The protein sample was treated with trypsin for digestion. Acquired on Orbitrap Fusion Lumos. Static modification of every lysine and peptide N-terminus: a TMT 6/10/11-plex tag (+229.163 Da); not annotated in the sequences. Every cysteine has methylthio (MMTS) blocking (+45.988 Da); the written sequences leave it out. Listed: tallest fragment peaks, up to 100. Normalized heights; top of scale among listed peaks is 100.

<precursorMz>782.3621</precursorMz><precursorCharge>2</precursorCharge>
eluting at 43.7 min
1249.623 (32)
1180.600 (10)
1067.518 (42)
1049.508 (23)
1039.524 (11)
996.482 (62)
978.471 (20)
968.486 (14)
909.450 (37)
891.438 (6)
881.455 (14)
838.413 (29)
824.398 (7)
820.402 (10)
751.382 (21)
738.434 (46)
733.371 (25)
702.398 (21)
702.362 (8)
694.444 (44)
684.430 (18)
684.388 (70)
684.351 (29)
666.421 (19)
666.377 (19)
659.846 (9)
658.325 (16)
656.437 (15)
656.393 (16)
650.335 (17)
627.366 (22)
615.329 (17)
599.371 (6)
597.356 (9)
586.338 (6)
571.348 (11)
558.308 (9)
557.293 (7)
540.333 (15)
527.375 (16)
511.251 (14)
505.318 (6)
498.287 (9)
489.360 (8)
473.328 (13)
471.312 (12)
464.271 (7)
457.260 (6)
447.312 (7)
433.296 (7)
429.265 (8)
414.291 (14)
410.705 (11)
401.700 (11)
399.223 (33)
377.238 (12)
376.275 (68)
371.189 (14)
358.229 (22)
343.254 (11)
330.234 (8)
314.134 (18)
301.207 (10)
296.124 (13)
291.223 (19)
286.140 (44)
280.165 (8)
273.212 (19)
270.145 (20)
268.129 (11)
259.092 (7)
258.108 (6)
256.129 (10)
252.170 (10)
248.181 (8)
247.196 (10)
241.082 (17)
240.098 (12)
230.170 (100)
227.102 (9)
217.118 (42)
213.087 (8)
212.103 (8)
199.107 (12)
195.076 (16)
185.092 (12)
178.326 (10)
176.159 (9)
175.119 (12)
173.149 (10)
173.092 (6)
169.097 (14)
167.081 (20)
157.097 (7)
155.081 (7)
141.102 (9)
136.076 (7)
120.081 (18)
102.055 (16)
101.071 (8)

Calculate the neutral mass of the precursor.
1562.710 Da. Working: subtract the proton mass 1.00728 from the m/z, then multiply by 2.

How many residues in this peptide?
Residue count: 13.

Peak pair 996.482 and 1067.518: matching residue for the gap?
The residue mass of alanine (A) is 71.037, which matches the gap of 71.036.

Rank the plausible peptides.
FSGETSASALS[Phospho]PT
Assignment confidence: very high
Alternative assignments: n/a

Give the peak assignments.
217.118 -> y2, 377.238 -> b1, 464.271 -> b2, 650.335 -> b4, 751.382 -> b5, 838.413 -> b6, 909.450 -> b7, 996.482 -> b8, 1067.518 -> b9, 1180.600 -> b10, 102.055 -> y1-H2O, 199.107 -> y2-H2O, 286.140 -> y3-H3PO4, 399.223 -> y4-H3PO4, 557.293 -> y6-H3PO4, 820.402 -> b6-H2O, 891.438 -> b7-H2O, 978.471 -> b8-H2O, 1049.508 -> b9-H2O, 1249.623 -> b11-H3PO4, 881.455 -> a7, 968.486 -> a8, 1039.524 -> a9, 733.371 -> prec-H3PO4++, 120.081 -> imm. F, 230.170 -> tag ion

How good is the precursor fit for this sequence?
Theoretical m/z 782.3607; mass error +1.8 ppm.

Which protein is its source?
Smoothelin-like protein 2 (Smtnl2, Q8CI12), residues 203 to 215.

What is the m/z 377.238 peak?
The identity of the m/z 377.238 peak is b1: the first residue (F), charge 1+.

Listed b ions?
b1, b2, b4, b5, b6, b7, b8, b9 and b10.